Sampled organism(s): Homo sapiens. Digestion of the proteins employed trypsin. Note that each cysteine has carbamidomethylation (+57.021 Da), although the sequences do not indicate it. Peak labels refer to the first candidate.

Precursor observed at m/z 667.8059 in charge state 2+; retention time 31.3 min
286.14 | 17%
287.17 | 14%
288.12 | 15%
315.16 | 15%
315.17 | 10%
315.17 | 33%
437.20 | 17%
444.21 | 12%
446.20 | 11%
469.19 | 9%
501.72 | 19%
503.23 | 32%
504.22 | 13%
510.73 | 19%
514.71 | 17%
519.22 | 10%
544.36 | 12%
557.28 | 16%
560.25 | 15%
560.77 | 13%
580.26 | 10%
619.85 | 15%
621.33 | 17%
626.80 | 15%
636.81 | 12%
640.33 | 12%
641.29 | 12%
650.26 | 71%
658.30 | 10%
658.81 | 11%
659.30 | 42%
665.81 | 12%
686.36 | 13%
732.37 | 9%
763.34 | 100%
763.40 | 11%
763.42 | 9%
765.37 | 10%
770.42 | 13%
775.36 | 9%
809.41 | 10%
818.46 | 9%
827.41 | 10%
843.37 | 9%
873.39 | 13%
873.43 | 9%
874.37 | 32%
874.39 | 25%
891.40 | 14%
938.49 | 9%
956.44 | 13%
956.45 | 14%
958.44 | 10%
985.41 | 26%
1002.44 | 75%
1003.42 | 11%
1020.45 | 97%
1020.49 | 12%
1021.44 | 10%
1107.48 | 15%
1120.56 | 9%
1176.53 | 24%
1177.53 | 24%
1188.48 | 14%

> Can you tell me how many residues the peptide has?
11 residues long.

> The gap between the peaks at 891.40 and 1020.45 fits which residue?
Gap 129.05: glutamate (E), residue mass 129.04.

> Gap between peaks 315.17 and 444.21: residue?
gap=129.04; residue=glutamate (E); residue mass=129.04

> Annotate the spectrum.
y3 (503.23) | y4 (650.26) | y5 (763.34) | y6 (891.40) | y6^2+ (446.20) | y7 (1020.45) | y7^2+ (510.73) | y8^2+ (560.25) | y9 (1176.53) | b4 (315.17) | b5 (444.21) | b10 (1188.48) | y6-NH3 (874.37) | y7-CH4SO (956.44) | y7-H2O (1002.44) | y7-NH3 (1003.42) | y7-H2O^2+ (501.72) | y9-NH3^2+ (580.26) | precursor-H2O^2+ (658.81) | precursor-NH3^2+ (659.30) | GVE internal (286.14) | y9 isotope (1177.53)

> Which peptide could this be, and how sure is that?
SAGVEQLM(ox)Y(ph)IK 99%

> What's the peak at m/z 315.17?
The peak at m/z 315.17 is the ion b4, which here means the first 4 residues (SAGV), charge 1+.